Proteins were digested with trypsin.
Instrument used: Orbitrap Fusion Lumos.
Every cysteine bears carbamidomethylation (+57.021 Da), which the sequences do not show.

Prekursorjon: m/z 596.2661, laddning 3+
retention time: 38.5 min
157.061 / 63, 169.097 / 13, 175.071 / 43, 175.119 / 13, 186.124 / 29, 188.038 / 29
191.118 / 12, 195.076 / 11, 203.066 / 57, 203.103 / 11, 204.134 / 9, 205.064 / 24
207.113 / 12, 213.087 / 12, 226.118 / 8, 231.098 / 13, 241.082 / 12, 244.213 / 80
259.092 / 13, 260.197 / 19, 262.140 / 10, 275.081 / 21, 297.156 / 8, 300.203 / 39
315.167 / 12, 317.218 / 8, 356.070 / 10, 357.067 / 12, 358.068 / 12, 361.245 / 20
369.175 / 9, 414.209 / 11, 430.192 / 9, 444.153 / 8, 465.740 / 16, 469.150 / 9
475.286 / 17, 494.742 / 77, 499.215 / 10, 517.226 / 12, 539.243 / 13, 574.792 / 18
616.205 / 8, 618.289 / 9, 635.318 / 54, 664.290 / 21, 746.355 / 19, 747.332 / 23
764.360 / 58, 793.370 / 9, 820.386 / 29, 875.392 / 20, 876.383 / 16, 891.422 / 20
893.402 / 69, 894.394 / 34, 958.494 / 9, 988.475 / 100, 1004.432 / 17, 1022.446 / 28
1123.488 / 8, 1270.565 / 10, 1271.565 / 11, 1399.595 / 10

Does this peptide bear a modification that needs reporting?
No reportable modification.

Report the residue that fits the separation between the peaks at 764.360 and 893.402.
Observed difference: 129.042. Matching residue: glutamate (E). Residue mass: 129.043.

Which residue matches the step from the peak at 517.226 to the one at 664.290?
Peak-to-peak difference 147.064; matches phenylalanine (F), residue mass 147.068.

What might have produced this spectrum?
#1 SDGKEFTEEECNTIK (0.99)

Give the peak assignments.
893.402 y7 | 764.360 y6 | 203.066 b2 | 635.318 y5 | 175.071 a2 | 894.394 b8 | 186.124 internal GK | 1022.446 y8 | 747.332 b7-H2O | 275.081 internal CN | 664.290 b6 | 875.392 y7-H2O | 361.245 y3 | 260.197 y2 | 746.355 y6-H2O | 1004.432 y8-H2O | 475.286 y4 | 876.383 b8-H2O | 231.098 internal TE | 259.092 internal EE | 213.087 internal TE-H2O | 315.167 internal GKE | 241.082 internal EE-H2O | 517.226 b5 | 203.103 internal TE-CO | 1271.565 y10 isotope | 499.215 b5-H2O | 1270.565 y10 | 1399.595 y11 | 618.289 y5-NH3 | 430.192 internal DGKE | 297.156 internal GKE-H2O | 1123.488 y9
Probably mixed in: GM(+15.99)PACDVEGLK, 2+, precursor 596.77. Ions: 205.064 b2 | 317.218 y3 | 820.386 y7 | 891.422 y8 | 988.475 y9